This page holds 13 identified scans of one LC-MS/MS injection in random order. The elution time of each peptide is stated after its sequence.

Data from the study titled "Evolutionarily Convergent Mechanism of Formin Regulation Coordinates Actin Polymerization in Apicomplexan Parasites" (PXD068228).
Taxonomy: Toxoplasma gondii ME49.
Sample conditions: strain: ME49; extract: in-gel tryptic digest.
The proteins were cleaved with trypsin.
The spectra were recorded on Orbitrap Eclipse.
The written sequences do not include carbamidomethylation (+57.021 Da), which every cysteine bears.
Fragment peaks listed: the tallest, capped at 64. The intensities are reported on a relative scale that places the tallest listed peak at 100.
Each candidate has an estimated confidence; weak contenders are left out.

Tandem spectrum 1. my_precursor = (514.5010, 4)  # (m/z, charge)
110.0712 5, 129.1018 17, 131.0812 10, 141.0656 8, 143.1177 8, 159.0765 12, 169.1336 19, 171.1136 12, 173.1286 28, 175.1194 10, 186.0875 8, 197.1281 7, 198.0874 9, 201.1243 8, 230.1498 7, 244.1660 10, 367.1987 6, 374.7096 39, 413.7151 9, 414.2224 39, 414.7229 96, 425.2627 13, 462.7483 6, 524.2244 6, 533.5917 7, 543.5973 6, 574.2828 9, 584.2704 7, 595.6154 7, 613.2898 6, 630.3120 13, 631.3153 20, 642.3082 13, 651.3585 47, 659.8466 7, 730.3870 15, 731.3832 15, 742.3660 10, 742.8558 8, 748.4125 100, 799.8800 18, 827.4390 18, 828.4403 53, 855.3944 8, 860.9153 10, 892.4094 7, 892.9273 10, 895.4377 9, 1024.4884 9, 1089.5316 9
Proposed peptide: LGTGQDTTKEEM(ox)PPEHLR - 99%
Fragment matches: {"y6": 748.4125, "y5": 651.3585, "y6^2+": 374.7096, "y13^2+": 799.8800, "y6-NH3": 731.3832, "y3": 425.2627, "int(GT)": 159.0765, "b2": 171.1136, "int(GT-CO)": 131.0812, "y1": 175.1194, "y12^2+": 742.3660, "a3": 244.1660, "y9-CH4SO": 1089.5316, "y8": 1024.4884, "y14-NH3^2+": 855.3944, "a2": 143.1177, "int(GQ)": 186.0875, "int(GT-H2O)": 141.0656, "y13^3+": 533.5917, "int(TK)": 230.1498, "immonium H": 110.0712}
Eluted at 22.8 min

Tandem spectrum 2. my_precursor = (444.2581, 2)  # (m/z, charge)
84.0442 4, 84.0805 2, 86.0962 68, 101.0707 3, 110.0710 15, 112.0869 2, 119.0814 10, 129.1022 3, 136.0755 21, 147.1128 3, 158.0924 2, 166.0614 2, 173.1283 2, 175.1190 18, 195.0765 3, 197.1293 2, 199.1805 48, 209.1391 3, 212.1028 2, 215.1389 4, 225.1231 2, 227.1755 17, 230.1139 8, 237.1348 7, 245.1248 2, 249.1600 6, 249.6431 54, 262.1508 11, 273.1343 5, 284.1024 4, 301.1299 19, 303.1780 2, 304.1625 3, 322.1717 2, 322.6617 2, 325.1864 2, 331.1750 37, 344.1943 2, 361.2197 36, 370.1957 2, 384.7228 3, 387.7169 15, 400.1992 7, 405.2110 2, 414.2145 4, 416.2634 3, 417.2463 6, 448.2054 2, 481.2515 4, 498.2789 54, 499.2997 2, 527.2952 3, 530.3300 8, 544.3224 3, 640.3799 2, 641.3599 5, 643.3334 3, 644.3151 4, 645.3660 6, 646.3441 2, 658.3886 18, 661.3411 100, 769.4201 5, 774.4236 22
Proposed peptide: LLYHVSR - 99%
Fragment matches: {"y5": 661.3411, "immonium L/I": 86.0962, "y4^2+": 249.6431, "y4": 498.2789, "a2": 199.1805, "y5^2+": 331.1750, "y3": 361.2197, "y6": 774.4236, "immonium Y": 136.0755, "int(YH)": 301.1299, "y1": 175.1190, "b2": 227.1755, "y6^2+": 387.7169, "immonium H": 110.0710, "y2": 262.1508, "int(YHV)": 400.1992, "int(HV)": 237.1348, "int(YH-CO)": 273.1343, "y5-NH3": 644.3151, "int(LYH)": 414.2145, "y4-NH3": 481.2515, "b4": 527.2952, "y5-H2O": 643.3334, "int(HV-CO)": 209.1391, "y5-H2O^2+": 322.1717, "y5-NH3^2+": 322.6617, "y1-NH3": 158.0924, "a4": 499.2997, "y3-NH3": 344.1943, "y2-NH3": 245.1248, "immonium R-NH3": 112.0869}
Eluted at 18.9 min

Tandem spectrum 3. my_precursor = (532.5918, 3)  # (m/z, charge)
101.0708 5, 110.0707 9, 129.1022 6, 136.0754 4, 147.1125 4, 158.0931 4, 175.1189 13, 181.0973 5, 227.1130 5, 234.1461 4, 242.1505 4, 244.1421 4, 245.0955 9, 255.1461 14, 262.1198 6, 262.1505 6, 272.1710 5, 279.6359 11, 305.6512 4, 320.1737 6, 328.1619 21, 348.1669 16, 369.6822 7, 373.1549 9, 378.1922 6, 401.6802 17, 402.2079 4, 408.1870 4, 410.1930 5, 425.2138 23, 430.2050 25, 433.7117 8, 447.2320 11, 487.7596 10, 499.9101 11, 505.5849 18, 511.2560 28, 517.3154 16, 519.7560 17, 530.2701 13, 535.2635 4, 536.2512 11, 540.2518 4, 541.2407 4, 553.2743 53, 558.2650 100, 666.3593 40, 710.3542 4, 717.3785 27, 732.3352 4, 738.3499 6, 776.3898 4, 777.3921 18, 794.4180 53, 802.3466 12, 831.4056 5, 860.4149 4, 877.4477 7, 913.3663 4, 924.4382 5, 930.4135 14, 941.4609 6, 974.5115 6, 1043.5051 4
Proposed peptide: SRGEQPM(ox)QLQYSR - 99%
Fragment matches: {"b5": 558.2650, "y6": 794.4180, "y4": 553.2743, "y5": 666.3593, "prec-CH4SO^3+": 511.2560, "b4": 430.2050, "y3": 425.2138, "b6^2+": 328.1619, "y6-NH3": 777.3921, "b7^2+": 401.6802, "y8^2+": 519.7560, "b8": 930.4135, "a5": 530.2701, "y1": 175.1189, "b7": 802.3466, "b5^2+": 279.6359, "y4-NH3": 536.2512, "y8-CH4SO^2+": 487.7596, "int(QPM(ox))": 373.1549, "int(PM(ox))": 245.0955, "y2": 262.1505, "y7": 941.4609, "y8-CH4SO": 974.5115, "b7-CH4SO": 738.3499, "immonium Q": 101.0708, "b2-NH3": 227.1130, "b5-H2O": 540.2518, "a4": 402.2079, "b2": 244.1421, "y4-H2O": 535.2635, "immonium Y": 136.0754, "int(QL)": 242.1505, "y1-NH3": 158.0931, "b5-NH3": 541.2407, "b9": 1043.5051, "y3-NH3": 408.1870}
Eluted at 17.1 min

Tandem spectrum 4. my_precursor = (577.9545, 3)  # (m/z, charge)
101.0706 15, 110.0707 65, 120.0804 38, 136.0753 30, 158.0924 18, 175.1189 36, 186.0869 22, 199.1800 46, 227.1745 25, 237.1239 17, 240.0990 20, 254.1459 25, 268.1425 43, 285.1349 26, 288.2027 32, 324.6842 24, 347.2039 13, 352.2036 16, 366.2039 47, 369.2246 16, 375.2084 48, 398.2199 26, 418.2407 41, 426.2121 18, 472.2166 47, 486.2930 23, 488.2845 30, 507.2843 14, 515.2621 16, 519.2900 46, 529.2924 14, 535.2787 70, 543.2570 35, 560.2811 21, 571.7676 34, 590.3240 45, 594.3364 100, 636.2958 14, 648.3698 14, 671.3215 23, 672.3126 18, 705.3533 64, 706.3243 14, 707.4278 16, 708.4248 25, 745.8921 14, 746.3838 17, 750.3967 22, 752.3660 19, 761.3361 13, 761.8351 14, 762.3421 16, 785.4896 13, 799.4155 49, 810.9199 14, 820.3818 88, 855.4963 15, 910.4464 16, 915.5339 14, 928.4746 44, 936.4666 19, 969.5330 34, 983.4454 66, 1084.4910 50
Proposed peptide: HFLHLTYDDATAATR - 99%
Fragment matches: {"y8": 820.3818, "b4": 535.2787, "y9": 983.4454, "immonium H": 110.0707, "y7": 705.3533, "y10": 1084.4910, "b6^2+": 375.2084, "b6-H2O^2+": 366.2039, "y5": 519.2900, "y6": 590.3240, "b4^2+": 268.1425, "y4": 418.2407, "immonium F": 120.0804, "y1": 175.1189, "b9^2+": 571.7676, "immonium Y": 136.0753, "b3": 398.2199, "b2": 285.1349, "b5^2+": 324.6842, "y1-NH3": 158.0924, "int(HLTY)": 515.2621, "a4": 507.2843, "y3": 347.2039}
Eluted at 49.2 min

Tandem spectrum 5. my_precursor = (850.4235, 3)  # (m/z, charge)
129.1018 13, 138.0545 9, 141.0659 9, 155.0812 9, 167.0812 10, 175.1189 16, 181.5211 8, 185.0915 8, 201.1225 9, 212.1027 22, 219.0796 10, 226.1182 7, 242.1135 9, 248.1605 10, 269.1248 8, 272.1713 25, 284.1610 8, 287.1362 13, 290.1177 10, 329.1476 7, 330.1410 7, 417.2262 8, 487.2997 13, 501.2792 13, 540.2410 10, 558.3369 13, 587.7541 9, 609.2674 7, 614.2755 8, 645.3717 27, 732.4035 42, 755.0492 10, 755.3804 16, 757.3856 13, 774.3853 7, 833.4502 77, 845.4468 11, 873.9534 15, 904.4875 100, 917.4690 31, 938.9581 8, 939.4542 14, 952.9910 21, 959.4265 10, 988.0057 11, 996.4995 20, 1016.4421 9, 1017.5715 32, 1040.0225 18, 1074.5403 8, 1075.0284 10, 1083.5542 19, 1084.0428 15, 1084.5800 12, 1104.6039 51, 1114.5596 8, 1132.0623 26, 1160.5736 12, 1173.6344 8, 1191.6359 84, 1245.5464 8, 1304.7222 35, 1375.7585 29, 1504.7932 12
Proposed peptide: GTAGPSSSASGGQEALSSLATSSASKPR - 99%
Fragment matches: {"y9": 904.4875, "y12": 1191.6359, "y8": 833.4502, "y11": 1104.6039, "y7": 732.4035, "y13": 1304.7222, "y10": 1017.5715, "y19^2+": 917.4690, "y14": 1375.7585, "y6": 645.3717, "y24^2+": 1132.0623, "y2": 272.1713, "b3-H2O": 212.1027, "y20^2+": 952.9910, "y21^2+": 996.4995, "y22^2+": 1040.0225, "y1": 175.1189, "y18^2+": 873.9534, "y5": 558.3369, "y4": 487.2997, "b4": 287.1362, "y15": 1504.7932, "y25^2+": 1160.5736, "y17^2+": 845.4468, "b7-H2O": 540.2410, "y23-NH3^2+": 1075.0284, "int(PS-H2O)": 167.0812, "int(GPS)": 242.1135, "int(LS)": 201.1225, "int(GP)": 155.0812, "b2-H2O": 141.0659, "int(PS)": 185.0915, "y23-H2O^2+": 1074.5403, "b4-H2O": 269.1248, "y12-H2O": 1173.6344, "y8^2+": 417.2262, "b15": 1245.5464, "int(AGP)": 226.1182, "int(SGGQ)": 330.1410, "int(QEA)": 329.1476}
Eluted at 48.4 min

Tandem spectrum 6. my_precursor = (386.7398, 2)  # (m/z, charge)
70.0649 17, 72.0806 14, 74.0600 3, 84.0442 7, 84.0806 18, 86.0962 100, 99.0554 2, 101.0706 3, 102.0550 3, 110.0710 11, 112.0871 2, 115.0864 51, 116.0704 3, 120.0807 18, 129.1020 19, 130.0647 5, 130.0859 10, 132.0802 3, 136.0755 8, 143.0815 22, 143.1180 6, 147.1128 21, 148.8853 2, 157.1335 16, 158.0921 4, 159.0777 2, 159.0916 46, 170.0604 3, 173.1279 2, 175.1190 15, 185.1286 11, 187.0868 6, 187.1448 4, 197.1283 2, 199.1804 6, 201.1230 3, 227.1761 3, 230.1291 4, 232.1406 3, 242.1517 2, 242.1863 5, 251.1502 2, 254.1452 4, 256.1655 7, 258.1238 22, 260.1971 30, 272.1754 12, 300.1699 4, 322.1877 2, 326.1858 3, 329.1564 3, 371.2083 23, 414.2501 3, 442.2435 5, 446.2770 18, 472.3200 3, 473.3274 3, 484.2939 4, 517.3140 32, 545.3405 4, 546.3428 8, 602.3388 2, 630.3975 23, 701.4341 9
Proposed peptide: AALAWLK - 99%
Fragment matches: {"immonium L/I": 86.0962, "a2": 115.0864, "immonium W": 159.0916, "y4": 517.3140, "y2": 260.1971, "y5": 630.3975, "int(LAW)": 371.2083, "int(AW)": 258.1238, "b2": 143.0815, "y1": 147.1128, "y1-H2O": 129.1020, "y3": 446.2770, "immonium K-NH3": 84.0806, "int(AL-CO)": 157.1335, "int(WL-CO)": 272.1754, "int(AL)": 185.1286, "y1-NH3": 130.0859, "y6": 701.4341, "b3": 256.1655, "int(ALAW)": 442.2435, "y2-H2O": 242.1863, "int(WL)": 300.1699, "int(LAWL)": 484.2939, "int(AW-CO)": 230.1291}
Eluted at 58.8 min

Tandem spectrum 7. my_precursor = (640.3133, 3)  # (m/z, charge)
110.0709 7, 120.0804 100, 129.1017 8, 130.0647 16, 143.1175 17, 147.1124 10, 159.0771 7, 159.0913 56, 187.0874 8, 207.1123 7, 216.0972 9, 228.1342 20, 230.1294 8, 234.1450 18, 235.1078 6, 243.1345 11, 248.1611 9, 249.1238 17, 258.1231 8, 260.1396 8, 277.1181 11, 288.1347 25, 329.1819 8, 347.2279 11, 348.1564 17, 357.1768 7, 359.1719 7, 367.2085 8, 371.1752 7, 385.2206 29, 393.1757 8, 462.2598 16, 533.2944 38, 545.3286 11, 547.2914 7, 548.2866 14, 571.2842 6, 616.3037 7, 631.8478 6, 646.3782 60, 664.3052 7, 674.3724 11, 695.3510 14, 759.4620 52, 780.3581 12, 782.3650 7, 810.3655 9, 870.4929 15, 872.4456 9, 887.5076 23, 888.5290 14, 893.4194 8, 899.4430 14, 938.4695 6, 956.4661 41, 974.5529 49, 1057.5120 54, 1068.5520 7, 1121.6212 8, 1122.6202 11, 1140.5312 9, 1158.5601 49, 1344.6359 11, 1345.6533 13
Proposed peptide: GGIEFAWTTGGFFYHTK - 90%
Fragment matches: {"immonium F": 120.0804, "immonium W": 159.0913, "y9": 1057.5120, "y10": 1158.5601, "y8": 956.4661, "y3": 385.2206, "int(WT)": 288.1347, "b3": 228.1342, "int(EF-CO)": 249.1238, "int(EFA)": 348.1564, "y4": 548.2866, "y5": 695.3510, "y7": 899.4430, "int(EF)": 277.1181, "y11": 1344.6359, "int(IE)": 243.1345, "y1": 147.1124, "int(TGG)": 216.0972, "y2": 248.1611, "int(AW)": 258.1231, "int(WT-CO)": 260.1396, "a4": 329.1819, "int(AW-CO)": 230.1294, "y3-H2O": 367.2085, "y1-H2O": 129.1017, "immonium H": 110.0709, "int(AWT)": 359.1719, "y11-NH3^2+": 664.3052, "b4": 357.1768}
Probable co-eluting peptide: GTFSQIIADLSK/2 at m/z 640.35, with b2 159.0771, y2 234.1450, y3 347.2279, b4 393.1757, y4 462.2598, y5 533.2944, y6 646.3782, y7 759.4620, y9 974.5529, y10 1121.6212
Eluted at 92.6 min

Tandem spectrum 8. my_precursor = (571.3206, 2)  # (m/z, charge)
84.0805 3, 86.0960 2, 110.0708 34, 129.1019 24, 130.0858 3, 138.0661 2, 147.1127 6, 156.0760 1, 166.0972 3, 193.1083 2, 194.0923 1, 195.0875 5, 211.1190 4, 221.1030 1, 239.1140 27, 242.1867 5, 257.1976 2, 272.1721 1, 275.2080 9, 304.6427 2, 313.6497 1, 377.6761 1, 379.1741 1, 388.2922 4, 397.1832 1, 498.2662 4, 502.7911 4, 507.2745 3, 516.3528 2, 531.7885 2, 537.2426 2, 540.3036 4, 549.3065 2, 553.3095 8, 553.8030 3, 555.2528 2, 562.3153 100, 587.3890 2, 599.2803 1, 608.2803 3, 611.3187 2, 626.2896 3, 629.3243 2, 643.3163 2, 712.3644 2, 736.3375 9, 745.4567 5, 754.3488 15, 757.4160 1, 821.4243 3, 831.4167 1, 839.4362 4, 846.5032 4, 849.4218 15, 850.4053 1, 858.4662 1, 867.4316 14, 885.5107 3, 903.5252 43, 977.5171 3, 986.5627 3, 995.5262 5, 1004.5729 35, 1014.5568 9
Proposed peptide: HTGTGTAQLKK - 99%
Fragment matches: {"prec-H2O^2+": 562.3153, "y9": 903.5252, "y10": 1004.5729, "immonium H": 110.0708, "b2": 239.1140, "y1-H2O": 129.1019, "b8": 754.3488, "b9-H2O": 849.4218, "b9": 867.4316, "b8-H2O": 736.3375, "y2": 275.2080, "y1": 147.1127, "b10": 995.5262, "y7": 745.4567, "int(LK)": 242.1867, "y3": 388.2922, "y10^2+": 502.7911, "a9": 839.4362, "a2": 211.1190, "y8": 846.5032, "b10^2+": 498.2662, "immonium K-NH3": 84.0805, "y10-H2O": 986.5627, "b10-H2O": 977.5171, "b7-H2O": 608.2803, "b7": 626.2896, "y9-H2O": 885.5107, "y1-NH3": 130.0858, "y5": 587.3890, "b7-H2O^2+": 304.6427, "b6": 555.2528, "b6-H2O": 537.2426, "immonium L/I": 86.0960, "y2-H2O": 257.1976, "y4": 516.3528, "b4": 397.1832, "b9-NH3": 850.4053, "b2-H2O": 221.1030, "b4-H2O": 379.1741, "b7^2+": 313.6497, "b8^2+": 377.6761}
Eluted at 10.8 min

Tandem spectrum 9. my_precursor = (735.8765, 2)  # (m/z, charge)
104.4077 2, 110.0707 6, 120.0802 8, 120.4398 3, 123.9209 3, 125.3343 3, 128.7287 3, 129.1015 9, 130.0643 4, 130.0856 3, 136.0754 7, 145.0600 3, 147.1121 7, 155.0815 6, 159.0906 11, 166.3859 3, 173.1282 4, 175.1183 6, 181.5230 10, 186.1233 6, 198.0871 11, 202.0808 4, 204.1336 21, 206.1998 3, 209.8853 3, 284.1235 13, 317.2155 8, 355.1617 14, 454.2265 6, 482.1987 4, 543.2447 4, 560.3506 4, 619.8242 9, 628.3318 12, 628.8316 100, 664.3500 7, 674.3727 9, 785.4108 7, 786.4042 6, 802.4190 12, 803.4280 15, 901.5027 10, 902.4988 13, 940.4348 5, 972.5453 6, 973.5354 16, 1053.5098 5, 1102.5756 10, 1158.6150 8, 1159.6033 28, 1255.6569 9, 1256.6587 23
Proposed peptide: GSAPGEAVQDELLGK - 99%
Fragment matches: {"y2": 204.1336, "int(APGE)": 355.1617, "int(PGE)": 284.1235, "y7": 802.4190, "y12^2+": 628.3318, "b3-H2O": 198.0871, "y8": 901.5027, "y6": 674.3727, "y1-H2O": 129.1015, "y12-NH3^2+": 619.8242, "y12": 1255.6569, "y3": 317.2155, "y11": 1158.6150, "y1": 147.1121, "y7-NH3": 785.4108, "y9": 972.5453, "int(PGEAV)": 454.2265, "y2-H2O": 186.1233, "y1-NH3": 130.0856, "b2": 145.0600}
Eluted at 62.4 min

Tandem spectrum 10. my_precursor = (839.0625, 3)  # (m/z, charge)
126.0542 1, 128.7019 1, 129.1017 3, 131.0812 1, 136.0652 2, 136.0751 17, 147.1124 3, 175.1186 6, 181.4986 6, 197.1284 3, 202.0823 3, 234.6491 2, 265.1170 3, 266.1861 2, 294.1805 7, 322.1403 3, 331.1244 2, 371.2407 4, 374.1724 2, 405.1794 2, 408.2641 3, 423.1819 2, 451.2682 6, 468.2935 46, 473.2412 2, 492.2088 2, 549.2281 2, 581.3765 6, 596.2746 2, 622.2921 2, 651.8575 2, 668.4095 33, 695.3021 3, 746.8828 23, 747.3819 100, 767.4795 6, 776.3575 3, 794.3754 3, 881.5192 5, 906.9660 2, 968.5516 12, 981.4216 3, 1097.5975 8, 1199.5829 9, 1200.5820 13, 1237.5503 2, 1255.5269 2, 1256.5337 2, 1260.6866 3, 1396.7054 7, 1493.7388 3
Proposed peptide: SAYTSGQVTECAYESNVSLPPVR - 99%
Fragment matches: {"y4": 468.2935, "y6": 668.4095, "immonium Y": 136.0751, "y9": 968.5516, "y10": 1097.5975, "int(PPV)": 294.1805, "y7": 767.4795, "y5": 581.3765, "y4-NH3": 451.2682, "y1": 175.1186, "y8": 881.5192, "y3": 371.2407, "b7": 695.3021, "int(SN)": 202.0823, "b8": 794.3754, "int(YT)": 265.1170, "b3": 322.1403, "int(PV)": 197.1284, "b8-H2O": 776.3575, "b12 isotope": 1256.5337, "b4-H2O": 405.1794, "b12": 1255.5269, "y4^2+": 234.6491, "b6-H2O": 549.2281, "int(ESN)": 331.1244, "b5-H2O": 492.2088, "a2": 131.0812}
Eluted at 72.1 min

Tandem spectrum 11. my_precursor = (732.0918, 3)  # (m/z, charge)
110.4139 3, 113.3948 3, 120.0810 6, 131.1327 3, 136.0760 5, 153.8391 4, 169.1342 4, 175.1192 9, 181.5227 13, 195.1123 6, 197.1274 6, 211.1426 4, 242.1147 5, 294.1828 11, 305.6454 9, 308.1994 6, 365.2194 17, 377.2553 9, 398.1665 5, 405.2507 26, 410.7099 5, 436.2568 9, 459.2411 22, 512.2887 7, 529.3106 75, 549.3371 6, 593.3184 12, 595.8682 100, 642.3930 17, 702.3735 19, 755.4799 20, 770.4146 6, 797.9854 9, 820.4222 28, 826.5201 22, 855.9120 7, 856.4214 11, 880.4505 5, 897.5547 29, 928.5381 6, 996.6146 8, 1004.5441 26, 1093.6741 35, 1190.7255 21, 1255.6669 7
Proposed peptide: ALPGSSSPPPLPPVAALLPGSLR - 99%
Fragment matches: {"y12^2+": 595.8682, "y5": 529.3106, "y11": 1093.6741, "y9": 897.5547, "y8-NH3^2+": 405.2507, "b11": 1004.5441, "y8": 826.5201, "y12": 1190.7255, "y7": 755.4799, "y6": 642.3930, "int(PPVA)": 365.2194, "int(PPV)": 294.1828, "y1": 175.1192, "int(PPVAA)": 436.2568, "y16^2+": 797.9854, "y10": 996.6146, "y5-NH3": 512.2887, "y19^2+": 928.5381, "int(PPVAAL)": 549.3371, "int(PV)": 197.1274, "int(PP)": 195.1123, "int(PPL)": 308.1994, "int(PGS)": 242.1147, "int(PV-CO)": 169.1342, "int(LP)": 211.1426}
Eluted at 111.2 min

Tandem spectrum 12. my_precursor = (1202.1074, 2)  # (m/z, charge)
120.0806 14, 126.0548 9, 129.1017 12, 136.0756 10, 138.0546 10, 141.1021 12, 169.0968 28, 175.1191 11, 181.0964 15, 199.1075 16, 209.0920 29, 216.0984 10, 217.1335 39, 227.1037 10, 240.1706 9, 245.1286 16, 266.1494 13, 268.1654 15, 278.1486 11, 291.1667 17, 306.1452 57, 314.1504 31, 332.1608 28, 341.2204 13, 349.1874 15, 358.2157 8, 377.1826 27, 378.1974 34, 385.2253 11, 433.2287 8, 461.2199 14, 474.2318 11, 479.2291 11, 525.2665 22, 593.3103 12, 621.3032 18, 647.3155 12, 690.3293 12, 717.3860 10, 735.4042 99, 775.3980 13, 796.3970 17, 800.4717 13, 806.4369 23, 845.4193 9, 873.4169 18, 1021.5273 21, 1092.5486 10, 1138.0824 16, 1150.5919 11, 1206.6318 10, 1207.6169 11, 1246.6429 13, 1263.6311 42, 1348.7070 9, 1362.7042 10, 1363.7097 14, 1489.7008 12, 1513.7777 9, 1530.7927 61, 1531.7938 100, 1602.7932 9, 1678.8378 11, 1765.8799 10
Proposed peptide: EPPAPFSFPAVGGGAGGTAPLFSSGK - 99%
Fragment matches: {"y18 isotope": 1531.7938, "y7": 735.4042, "y18": 1530.7927, "b3-H2O": 306.1452, "y15": 1263.6311, "int(PF-CO)": 217.1335, "y4": 378.1974, "int(PFS-H2O)": 314.1504, "b2-H2O": 209.0920, "int(PA)": 169.0968, "int(PFS)": 332.1608, "b4-H2O": 377.1826, "y8": 806.4369, "y5": 525.2665, "y11": 1021.5273, "b6-H2O": 621.3032, "b8": 873.4169, "y3": 291.1667, "int(PF)": 245.1286, "a2": 199.1075, "int(PAV)": 268.1654, "immonium F": 120.0806, "y16 isotope": 1363.7097, "int(PPA)": 266.1494, "int(PA-CO)": 141.1021, "y1-H2O": 129.1017, "int(PAPFSF)": 647.3155, "int(PFSF)": 479.2291, "b5-H2O": 474.2318, "y12": 1092.5486, "y14": 1206.6318, "y16": 1362.7042, "b2": 227.1037, "y17^2+": 717.3860, "b20": 1765.8799, "int(GGT)": 216.0984, "y18-NH3": 1513.7777, "a8": 845.4193, "int(PLF)": 358.2157}
Eluted at 100.1 min

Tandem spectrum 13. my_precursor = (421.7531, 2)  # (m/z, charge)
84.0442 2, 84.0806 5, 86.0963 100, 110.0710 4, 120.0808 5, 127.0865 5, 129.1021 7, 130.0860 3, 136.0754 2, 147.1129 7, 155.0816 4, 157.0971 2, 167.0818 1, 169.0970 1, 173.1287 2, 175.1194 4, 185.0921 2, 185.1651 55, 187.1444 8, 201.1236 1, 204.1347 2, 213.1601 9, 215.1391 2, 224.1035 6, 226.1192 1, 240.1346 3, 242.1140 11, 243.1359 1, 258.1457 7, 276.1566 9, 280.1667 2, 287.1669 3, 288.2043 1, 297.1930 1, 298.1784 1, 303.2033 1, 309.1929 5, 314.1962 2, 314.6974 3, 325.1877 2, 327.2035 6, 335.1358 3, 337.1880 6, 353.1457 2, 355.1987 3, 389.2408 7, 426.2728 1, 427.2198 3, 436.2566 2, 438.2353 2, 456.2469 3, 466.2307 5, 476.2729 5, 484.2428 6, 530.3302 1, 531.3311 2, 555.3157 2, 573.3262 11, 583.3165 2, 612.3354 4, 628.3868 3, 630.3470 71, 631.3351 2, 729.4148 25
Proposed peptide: IVGPSLEK - 99%
Fragment matches: {"immonium L/I": 86.0963, "y6": 630.3470, "a2": 185.1651, "y7": 729.4148, "int(GPS)": 242.1140, "y5": 573.3262, "b2": 213.1601, "y2": 276.1566, "y2-H2O": 258.1457, "y1-H2O": 129.1021, "y3": 389.2408, "y1": 147.1129, "int(GPS-H2O)": 224.1035, "immonium K-NH3": 84.0806, "int(GP-CO)": 127.0865, "y4": 476.2729, "y6-H2O": 612.3354, "int(GP)": 155.0816, "int(GPSL)": 355.1987, "y1-NH3": 130.0860, "int(PSLE)": 427.2198, "y5^2+": 287.1669, "b5-H2O": 436.2566, "y5-H2O": 555.3157, "int(VG)": 157.0971, "int(PS)": 185.0921, "int(PSL-H2O)": 280.1667, "int(SL-CO)": 173.1287, "int(LE-CO)": 215.1391, "immonium E-H2O": 84.0442, "int(PSL)": 298.1784, "int(SL)": 201.1236, "int(LE)": 243.1359, "int(PS-H2O)": 167.0818}
Eluted at 27.9 min